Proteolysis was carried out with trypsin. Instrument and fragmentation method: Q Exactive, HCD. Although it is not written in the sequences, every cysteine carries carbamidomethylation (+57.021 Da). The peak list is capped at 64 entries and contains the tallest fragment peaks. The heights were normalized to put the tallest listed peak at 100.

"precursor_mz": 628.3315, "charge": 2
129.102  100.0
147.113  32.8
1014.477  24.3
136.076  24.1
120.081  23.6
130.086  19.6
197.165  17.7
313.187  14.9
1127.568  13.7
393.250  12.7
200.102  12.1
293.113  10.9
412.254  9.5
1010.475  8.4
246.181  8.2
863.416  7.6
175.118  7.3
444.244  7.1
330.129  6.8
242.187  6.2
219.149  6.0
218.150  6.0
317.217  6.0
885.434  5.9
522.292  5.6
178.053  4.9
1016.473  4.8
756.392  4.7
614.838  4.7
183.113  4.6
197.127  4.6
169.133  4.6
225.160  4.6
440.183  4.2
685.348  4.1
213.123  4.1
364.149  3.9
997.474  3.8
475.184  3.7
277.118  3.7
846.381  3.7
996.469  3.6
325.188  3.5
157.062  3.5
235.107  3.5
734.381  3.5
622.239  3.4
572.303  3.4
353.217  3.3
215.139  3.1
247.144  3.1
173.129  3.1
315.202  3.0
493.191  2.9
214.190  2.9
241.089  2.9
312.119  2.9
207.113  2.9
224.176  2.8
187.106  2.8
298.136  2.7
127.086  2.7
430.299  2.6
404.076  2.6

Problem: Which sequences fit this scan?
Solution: KIEEAYEFVK (0.99)

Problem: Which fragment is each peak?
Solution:
120.081 → Imm-F
129.102 → y1-H2O
130.086 → y1-NH3
136.076 → Imm-Y
147.113 → y1
207.113 → AY-CO internal
214.190 → a2
219.149 → FV-CO internal
224.176 → b2-H2O
225.160 → b2-NH3
235.107 → AY internal
242.187 → b2
246.181 → y2
247.144 → FV internal
277.118 → EF internal
293.113 → YE internal
312.119 → EEA-H2O internal
330.129 → EEA internal
353.217 → b3-H2O
364.149 → EAY internal
393.250 → y3
440.183 → YEF internal
493.191 → EEAY internal
522.292 → y4
685.348 → y5
756.392 → y6
846.381 → b7-NH3
863.416 → b7
885.434 → y7
996.469 → y8-H2O
997.474 → y8-H2O M+1
1010.475 → b8
1014.477 → y8
1127.568 → y9

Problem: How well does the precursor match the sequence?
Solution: Error -0.9 ppm vs. calculated m/z 628.3321.

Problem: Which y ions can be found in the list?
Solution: y1, y2, y3, y4, y5, y6, y7, y8 and y9.

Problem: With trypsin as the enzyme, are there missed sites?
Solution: The chain stayed uncut after K1, which makes 1.

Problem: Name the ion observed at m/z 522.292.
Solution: Peak at m/z 522.292, assigned y4: the last 4 residues (EFVK), charge 1+.